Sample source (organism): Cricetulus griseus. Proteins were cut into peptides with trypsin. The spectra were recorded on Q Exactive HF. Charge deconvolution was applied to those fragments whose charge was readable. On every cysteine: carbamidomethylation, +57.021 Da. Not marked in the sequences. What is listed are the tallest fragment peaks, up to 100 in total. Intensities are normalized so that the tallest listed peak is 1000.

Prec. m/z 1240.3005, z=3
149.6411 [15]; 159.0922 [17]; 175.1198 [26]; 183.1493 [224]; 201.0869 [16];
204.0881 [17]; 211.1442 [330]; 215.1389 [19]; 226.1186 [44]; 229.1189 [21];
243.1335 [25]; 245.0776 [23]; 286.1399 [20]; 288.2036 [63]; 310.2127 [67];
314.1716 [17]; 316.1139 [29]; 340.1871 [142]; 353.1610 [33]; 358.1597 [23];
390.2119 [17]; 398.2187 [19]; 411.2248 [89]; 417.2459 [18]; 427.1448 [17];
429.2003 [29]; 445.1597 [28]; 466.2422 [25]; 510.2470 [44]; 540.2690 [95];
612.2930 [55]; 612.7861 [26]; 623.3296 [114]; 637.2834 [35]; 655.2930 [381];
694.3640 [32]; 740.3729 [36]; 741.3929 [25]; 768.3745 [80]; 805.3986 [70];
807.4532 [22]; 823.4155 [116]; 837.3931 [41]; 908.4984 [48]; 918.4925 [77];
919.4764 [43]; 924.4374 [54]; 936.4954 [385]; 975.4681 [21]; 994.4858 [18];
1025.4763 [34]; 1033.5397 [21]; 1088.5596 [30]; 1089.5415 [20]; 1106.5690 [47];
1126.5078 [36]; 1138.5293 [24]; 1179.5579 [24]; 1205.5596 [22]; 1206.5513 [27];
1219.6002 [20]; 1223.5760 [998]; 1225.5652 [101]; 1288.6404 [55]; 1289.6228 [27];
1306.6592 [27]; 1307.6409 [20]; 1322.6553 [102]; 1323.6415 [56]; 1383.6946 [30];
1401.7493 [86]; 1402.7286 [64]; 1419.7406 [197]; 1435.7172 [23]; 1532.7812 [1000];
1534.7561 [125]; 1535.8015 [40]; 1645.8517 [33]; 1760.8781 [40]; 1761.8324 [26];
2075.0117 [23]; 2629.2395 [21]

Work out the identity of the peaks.
ion	m/z
y1 +R	175.1198
y2 +L	288.2036
y3 +E	417.2459
y7	837.3931
y8 +S	924.4374
y9 +T	1025.4763
y11 +PT	1223.5760
y11++	612.2930
y12 +V	1322.6553
y13 +I	1435.7172
y14 +P	1532.7812
y15 +I	1645.8517
y16 +D	1760.8781
b2 +EL	243.1335
b3 +A	314.1716
b4 +P	411.2248
b7 +QFH	823.4155
b8 +I	936.4954
b9 +P	1033.5397
b11 +WS	1306.6592
b12 +I	1419.7406
y11-H2O	1205.5596
y11-NH3	1206.5513
y25-NH3++	1383.6946
b7-H2O	805.3986
b8-H2O	918.4925
b8-NH3	919.4764
b11-H2O	1288.6404
b11-NH3	1289.6228
b12-H2O	1401.7493
b12-NH3	1402.7286
a2	215.1389
a8	908.4984
internal-IP-CO	183.1493
internal-EA	201.0869
internal-IP	211.1442
internal-PQ	226.1186
internal-DI	229.1189
internal-ED	245.0776
internal-PIV	310.2127
internal-AED	316.1139
internal-PLE	340.1871
internal-EDI	358.1597
internal-FHI	398.2187
internal-AEDI	429.2003
internal-EAED	445.1597
internal-PQFH	510.2470
internal-PLEAE	540.2690
internal-PQFHI	623.3296
internal-PLEAED	655.2930
W immonium	159.0922

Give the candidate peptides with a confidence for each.
ELAPQFHIPWSIPLEAEDIPIVPTTSGTMMELR [very strong, 99%]